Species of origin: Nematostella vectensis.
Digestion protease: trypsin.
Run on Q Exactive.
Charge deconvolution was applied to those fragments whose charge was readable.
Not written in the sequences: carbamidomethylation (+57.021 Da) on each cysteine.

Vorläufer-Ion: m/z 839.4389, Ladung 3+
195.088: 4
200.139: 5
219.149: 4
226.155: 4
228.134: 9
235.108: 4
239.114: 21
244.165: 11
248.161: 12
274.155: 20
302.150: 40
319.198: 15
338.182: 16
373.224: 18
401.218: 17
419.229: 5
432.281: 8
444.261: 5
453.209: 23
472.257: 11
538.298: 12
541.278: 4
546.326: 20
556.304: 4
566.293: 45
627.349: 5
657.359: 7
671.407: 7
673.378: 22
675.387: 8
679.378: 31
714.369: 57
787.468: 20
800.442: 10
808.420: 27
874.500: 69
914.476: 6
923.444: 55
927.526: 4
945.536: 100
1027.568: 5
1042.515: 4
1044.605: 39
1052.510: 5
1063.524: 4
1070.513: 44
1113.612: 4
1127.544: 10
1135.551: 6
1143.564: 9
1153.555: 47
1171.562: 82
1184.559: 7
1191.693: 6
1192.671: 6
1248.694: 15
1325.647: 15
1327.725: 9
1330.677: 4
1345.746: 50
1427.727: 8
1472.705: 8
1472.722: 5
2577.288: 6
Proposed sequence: THVDIIEDFTPGFVASLQNLATK [very high, 99%]
Modified residues: none
Elemental formula: C114H178N28O36
Calculated mass: 2515.2959 Da
Explained intensity: 79%
Cleavages seen: 19 of 22
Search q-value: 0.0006
Organism: Nematostella vectensis
Observed mass: 2515.295 Da
Labelled peaks: 248.16 is y2, 319.20 is y3, 432.28 is y4, 546.33 is y5, 787.47 is y7, 874.50 is y8, 945.54 is y9, 1044.61 is y10, 1248.69 is y12, 1345.75 is y13, 673.38 is y13²⁺, 239.11 is b2, 338.18 is b3, 453.21 is b4, 566.29 is b5, 679.38 is b6, 808.42 is b7, 923.44 is b8, 1070.51 is b9, 1171.56 is b10, 1325.65 is b12, 1472.71 is b13, 657.36 is y6-NH3, 927.53 is y9-H2O, 1027.57 is y10-NH3, 1327.73 is y13-H2O, 1052.51 is b9-H2O, 1153.56 is b10-H2O, 538.30 is a5, 1042.52 is a9, 1143.56 is a10, 200.14 is int NL-CO, 228.13 is int NL, 302.15 is int PGF, 401.22 is int PGFV, 472.26 is int PGFVA